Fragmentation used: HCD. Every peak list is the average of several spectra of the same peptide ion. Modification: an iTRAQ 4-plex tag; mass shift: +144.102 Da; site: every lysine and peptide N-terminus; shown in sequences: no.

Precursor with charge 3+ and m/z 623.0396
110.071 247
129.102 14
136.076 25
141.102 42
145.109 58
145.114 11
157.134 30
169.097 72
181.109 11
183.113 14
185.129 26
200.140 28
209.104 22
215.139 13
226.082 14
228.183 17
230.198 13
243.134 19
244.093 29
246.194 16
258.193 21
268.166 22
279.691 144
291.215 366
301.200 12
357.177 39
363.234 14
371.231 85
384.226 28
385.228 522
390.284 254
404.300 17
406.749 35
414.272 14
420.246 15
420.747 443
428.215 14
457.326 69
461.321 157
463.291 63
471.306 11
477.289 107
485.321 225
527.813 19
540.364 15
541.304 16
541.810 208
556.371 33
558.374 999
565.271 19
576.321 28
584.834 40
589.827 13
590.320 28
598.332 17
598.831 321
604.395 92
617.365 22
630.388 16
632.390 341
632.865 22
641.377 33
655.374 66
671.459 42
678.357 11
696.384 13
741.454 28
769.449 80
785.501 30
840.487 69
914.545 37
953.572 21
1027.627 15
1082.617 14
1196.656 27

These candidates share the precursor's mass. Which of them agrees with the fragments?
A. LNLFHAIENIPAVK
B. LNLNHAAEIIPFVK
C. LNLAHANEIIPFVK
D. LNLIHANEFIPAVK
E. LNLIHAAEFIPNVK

A
Count of matched b and y ions: 23 for A, 5 for B, 6 for C, 11 for D and 5 for E.

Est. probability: 99%
Annotated peaks: 110.07 (immonium H), 141.10 (PA-CO internal), 145.11 (whole tag), 157.13 (AI-CO internal), 169.10 (PA internal), 181.11 (HA-CO internal), 185.13 (AI internal), 209.10 (HA internal), 215.14 (IE-CO internal), 226.08 (EN-H2O internal), 230.20 (a1), 243.13 (IE internal), 244.09 (EN internal), 258.19 (b1), 268.17 (PAV internal), 279.69 (y4++), 291.22 (y1), 357.18 (IEN internal), 385.23 (b5++), 390.28 (y2), 420.75 (b6++), 428.22 (AIEN internal), 457.33 (a3), 461.32 (y3), 477.29 (b7++), 485.32 (b3), 540.36 (y4-H2O), 541.81 (b8++), 558.37 (y4), 589.83 (b9-H2O++), 590.32 (b9-NH3++), 598.83 (b9++), 604.40 (a4), 617.37 (p-NH3+++), 632.39 (b4), 655.37 (b10++), 671.46 (y5), 741.45 (a5), 769.45 (b5), 785.50 (y6), 840.49 (b6), 914.55 (y7), 953.57 (b7), 1027.63 (y8), 1082.62 (b8), 1196.66 (b9)